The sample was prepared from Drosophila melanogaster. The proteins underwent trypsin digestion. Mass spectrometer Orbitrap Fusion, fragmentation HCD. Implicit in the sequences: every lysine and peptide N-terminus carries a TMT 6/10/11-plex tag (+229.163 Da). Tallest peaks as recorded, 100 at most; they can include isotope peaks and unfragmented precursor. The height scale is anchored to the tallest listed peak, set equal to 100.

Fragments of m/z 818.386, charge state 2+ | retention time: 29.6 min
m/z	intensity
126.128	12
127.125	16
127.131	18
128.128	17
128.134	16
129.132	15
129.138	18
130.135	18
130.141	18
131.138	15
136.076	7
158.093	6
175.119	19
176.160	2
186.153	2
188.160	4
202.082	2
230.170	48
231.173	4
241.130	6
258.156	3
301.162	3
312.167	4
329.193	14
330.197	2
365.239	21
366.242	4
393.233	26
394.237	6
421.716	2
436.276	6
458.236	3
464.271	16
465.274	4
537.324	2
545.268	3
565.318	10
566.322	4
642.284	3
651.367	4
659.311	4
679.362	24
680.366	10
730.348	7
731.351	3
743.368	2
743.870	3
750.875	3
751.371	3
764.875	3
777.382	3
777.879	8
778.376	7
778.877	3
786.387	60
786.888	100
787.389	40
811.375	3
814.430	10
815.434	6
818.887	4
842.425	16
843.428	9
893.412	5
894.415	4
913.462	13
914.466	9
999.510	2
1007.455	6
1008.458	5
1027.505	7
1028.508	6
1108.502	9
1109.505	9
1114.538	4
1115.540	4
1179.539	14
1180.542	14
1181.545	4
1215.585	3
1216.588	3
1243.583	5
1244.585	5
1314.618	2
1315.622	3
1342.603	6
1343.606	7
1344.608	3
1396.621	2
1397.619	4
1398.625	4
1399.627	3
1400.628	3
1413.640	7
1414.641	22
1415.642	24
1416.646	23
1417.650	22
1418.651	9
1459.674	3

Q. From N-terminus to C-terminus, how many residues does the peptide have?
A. 12 residues in total.

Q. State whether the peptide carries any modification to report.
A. Yes, modified as follows: oxidation on M11.

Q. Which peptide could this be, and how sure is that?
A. YATNYANSEAM(+15.99)R
Certainty: 99%

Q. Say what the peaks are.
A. 126.13 = reporter ion | 127.13 = reporter ion | 127.13 = reporter ion | 128.13 = reporter ion | 128.13 = reporter ion | 129.13 = reporter ion | 129.14 = reporter ion | 130.14 = reporter ion | 130.14 = reporter ion | 131.14 = reporter ion | 136.08 = Y immonium | 158.09 = y1-NH3 | 175.12 = y1 | 230.17 = tag ion | 231.17 = tag ion 13C | 258.16 = y2-CH4SO | 329.19 = y3-CH4SO | 330.20 = y3-CH4SO 13C | 365.24 = a1 | 366.24 = a1 13C | 393.23 = b1 | 394.24 = b1 13C | 436.28 = a2 | 458.24 = y4-CH4SO | 464.27 = b2 | 465.27 = b2 13C | 537.32 = a3 | 545.27 = y5-CH4SO | 565.32 = b3 | 566.32 = b3 13C | 651.37 = a4 | 659.31 = y6-CH4SO | 679.36 = b4 | 680.37 = b4 13C | 730.35 = y7-CH4SO | 731.35 = y7-CH4SO 13C | 786.39 = precursor-CH4SO++ | 786.89 = precursor-CH4SO++ 13C | 787.39 = precursor-CH4SO++ 13C2 | 814.43 = a5 | 815.43 = a5 13C | 842.43 = b5 | 843.43 = b5 13C | 893.41 = y8-CH4SO | 894.42 = y8-CH4SO 13C | 913.46 = b6 | 914.47 = b6 13C | 999.51 = a7 | 1007.46 = y9-CH4SO | 1008.46 = y9-CH4SO 13C | 1027.51 = b7 | 1028.51 = b7 13C | 1108.50 = y10-CH4SO | 1109.51 = y10-CH4SO 13C | 1114.54 = b8 | 1115.54 = b8 13C | 1179.54 = y11-CH4SO | 1180.54 = y11-CH4SO 13C | 1181.55 = y11-CH4SO 13C2 | 1215.59 = a9 | 1216.59 = a9 13C | 1243.58 = b9 | 1244.59 = b9 13C | 1314.62 = b10 | 1315.62 = b10 13C